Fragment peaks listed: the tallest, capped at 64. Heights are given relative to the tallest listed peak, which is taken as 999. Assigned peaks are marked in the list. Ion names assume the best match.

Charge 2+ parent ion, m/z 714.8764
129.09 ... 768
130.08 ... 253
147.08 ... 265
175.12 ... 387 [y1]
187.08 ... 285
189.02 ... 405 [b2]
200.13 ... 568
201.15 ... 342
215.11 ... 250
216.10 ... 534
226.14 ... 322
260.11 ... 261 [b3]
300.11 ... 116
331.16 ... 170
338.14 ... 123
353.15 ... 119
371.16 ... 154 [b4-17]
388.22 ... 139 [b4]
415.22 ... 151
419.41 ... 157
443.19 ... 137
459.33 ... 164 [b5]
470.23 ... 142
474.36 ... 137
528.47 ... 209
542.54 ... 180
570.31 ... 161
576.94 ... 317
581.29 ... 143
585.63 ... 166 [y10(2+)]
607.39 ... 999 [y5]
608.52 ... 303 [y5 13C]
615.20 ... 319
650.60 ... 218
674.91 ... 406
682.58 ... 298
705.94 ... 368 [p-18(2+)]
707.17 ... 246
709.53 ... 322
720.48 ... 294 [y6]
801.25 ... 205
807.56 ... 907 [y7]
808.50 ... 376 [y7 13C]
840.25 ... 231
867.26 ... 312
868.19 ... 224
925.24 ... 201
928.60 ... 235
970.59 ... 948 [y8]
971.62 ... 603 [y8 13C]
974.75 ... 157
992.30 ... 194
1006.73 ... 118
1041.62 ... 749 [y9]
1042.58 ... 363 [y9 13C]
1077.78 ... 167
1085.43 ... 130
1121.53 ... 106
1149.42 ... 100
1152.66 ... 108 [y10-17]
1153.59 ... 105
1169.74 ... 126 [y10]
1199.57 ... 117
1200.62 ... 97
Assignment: GMAQAYSLPVHVR
Confidence in the match: 99%
PTMs: none
Elemental formula: C63H101N19O17S
Monoisotopic mass: 1427.7344 Da
Precursor error: +2.7 ppm
Share of listed intensity explained: 43%
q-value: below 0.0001
Precursor neutral mass: 1427.738 Da
Stretches of unproven order: G1-M2, P9-V12

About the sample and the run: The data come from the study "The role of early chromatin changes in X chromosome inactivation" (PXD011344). Sample source (organism): Mus musculus. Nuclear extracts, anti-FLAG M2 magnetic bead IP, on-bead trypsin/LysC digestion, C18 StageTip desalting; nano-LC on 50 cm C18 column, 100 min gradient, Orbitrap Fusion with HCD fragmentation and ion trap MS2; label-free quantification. Experimental condition: strain: TX1072 female embryonic stem cell line or derived clone; material: embryonic stem cell nuclear extract; extract: anti-FLAG immunoprecipitation, on-bead digest. The proteins underwent trypsin digestion. Instrument = Orbitrap Fusion; fragmentation = HCD. Low-resolution MS/MS; allow 0.5 m/z on fragment masses.